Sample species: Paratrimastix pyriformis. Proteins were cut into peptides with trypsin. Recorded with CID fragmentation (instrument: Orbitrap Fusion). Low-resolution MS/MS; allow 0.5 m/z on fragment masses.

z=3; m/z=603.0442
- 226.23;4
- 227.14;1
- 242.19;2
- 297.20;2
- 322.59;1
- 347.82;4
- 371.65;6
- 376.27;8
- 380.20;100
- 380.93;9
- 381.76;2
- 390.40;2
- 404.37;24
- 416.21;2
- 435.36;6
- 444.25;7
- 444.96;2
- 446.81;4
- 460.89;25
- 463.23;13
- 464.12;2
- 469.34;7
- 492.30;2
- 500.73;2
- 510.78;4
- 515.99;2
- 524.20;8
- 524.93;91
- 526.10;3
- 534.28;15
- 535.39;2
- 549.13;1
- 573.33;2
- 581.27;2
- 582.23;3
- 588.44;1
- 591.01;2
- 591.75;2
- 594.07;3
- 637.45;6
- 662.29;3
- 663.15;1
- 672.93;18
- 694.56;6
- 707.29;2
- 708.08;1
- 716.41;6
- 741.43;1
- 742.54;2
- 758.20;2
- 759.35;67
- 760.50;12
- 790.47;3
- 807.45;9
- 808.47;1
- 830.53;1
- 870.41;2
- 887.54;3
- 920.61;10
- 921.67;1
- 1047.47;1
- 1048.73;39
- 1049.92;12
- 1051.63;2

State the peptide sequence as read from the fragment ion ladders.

Precursor: m/z 603.0442; charge: 3+; neutral mass: 1806.111 Da.

y series, read from the C-terminus, starting from water plus a proton (19.018):
y1 376.27: +357.25 = K(+229.16)
y2 463.23: +86.96 = S
y3 534.28: +71.05 = A
y4 662.29: +128.01 = Q
y5 759.35: +97.06 = P
y6 887.54: +128.19 = Q
The whole peptide (MH+) lies 919.58 above the last y ion, matching residues not identified by this step

b ladder as read from the N-terminus, with a proton (1.007) as the base:
b? 581.27: +580.26 = residues not identified by this step
b? 694.56: +113.29 = L/I
b? 807.45: +112.89 = L/I
b? 920.61: +113.16 = L/I
b? 1048.73: +128.12 = Q

Reading, N- to C-terminus: <580.26>LLLQPQASK[TMT6plex] (unresolved stretches are given as masses). Mass does not tell L from I, so L stands for either.

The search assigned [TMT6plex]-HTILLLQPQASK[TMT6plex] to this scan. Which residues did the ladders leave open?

580.26: [TMT6plex]-HTI, 580.354 by calculation
Calculated mass 1806.113 Da; observed 1806.111 Da.

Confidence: secure, 99%
Peaks accounted for:
y1+	376.27
y2+	463.23
y3+	534.28
y4+	662.29
y5+	759.35
y5++	380.20
y6+	887.54
y6++	444.25
b3+	581.27
b4+	694.56
b4++	347.82
b5+	807.45
b5++	404.37
b6+	920.61
b6++	460.89
b7+	1048.73
b7++	524.93
b8++	573.33
b9++	637.45
b10++	672.93
b11++	716.41
y6-H2O++	435.36
y2+ 13C	464.12
y3+ 13C	535.39
y4+ 13C	663.15
y5+ 13C	760.50
b5+ 13C	808.47
b6+ 13C	921.67
b7+ 13C	1049.92